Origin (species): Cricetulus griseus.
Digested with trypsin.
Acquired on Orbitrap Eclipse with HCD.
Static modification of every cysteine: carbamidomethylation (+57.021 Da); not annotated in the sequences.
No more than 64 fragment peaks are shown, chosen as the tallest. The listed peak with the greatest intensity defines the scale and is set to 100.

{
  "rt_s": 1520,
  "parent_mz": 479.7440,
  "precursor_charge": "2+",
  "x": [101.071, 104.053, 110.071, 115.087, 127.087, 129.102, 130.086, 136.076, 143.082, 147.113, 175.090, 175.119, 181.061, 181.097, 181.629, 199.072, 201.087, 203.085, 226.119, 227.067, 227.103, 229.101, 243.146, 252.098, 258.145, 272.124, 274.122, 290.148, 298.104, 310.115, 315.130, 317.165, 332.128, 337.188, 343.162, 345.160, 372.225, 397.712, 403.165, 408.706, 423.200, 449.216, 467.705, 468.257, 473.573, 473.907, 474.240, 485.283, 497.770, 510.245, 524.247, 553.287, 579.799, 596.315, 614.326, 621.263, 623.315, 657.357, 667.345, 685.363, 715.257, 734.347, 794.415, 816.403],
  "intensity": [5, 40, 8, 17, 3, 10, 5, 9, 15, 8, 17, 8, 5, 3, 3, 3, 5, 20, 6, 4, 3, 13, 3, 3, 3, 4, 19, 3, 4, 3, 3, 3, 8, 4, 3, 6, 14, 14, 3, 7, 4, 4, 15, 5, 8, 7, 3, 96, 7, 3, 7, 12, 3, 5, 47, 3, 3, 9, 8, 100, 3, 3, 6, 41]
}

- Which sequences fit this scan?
  AAMAEPNVR [99%]

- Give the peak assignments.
  y6+ at 685.363 | y4+ at 485.283 | y5+ at 614.326 | y7+ at 816.403 | imm. M at 104.053 | int(AM) at 203.085 | b3+ at 274.122 | int(AM-CO) at 175.090 | a2+ at 115.087 | b2+ at 143.082 | y1+ at 175.119 | int(MAE) at 332.128 | y7++ at 408.706 | b4+ at 345.160 | y4-NH3+ at 468.257 | int(AE) at 201.087 | y5-H2O+ at 596.315 | y4++ at 243.146 | a4+ at 317.165 | int(EP) at 227.103 | int(AMAE) at 403.165
Probably mixed in: QDAQSLHGDIPQK (3+), giving y1+ at 147.113 | b3+ at 315.130 | y3+ at 372.225 | y6+ at 657.357 | y7+ at 794.415